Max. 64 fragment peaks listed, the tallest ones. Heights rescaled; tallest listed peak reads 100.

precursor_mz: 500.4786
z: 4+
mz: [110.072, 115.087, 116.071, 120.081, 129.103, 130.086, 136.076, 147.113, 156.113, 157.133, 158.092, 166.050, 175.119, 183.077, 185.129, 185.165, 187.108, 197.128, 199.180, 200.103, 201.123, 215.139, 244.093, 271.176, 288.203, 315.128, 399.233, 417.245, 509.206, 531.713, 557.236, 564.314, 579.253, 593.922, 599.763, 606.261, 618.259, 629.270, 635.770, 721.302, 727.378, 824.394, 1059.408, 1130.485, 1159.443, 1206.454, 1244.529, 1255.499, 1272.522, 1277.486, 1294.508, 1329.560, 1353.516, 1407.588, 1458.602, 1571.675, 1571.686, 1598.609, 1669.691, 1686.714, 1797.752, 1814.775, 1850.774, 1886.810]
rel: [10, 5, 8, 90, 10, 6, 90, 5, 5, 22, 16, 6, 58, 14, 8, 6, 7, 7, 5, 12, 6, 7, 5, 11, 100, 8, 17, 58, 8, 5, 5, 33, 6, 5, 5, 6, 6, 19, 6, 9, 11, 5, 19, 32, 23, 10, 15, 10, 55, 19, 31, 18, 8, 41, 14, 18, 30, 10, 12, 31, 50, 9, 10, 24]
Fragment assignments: none
Putative peptide: no confident match

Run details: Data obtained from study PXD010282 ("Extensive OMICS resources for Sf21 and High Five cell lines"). The study covers Spodoptera frugiperda and Trichoplusia ni. The sample: strain: Sf21; material: cells; extract: tryptic peptides, high pH reversed-phase prefractionated; method: MaxQuant Andromeda peak list, HCD FTMS. Proteolysis: trypsin. Multiply charged fragments may be listed at their singly charged m/z, since the data were charge-deconvoluted.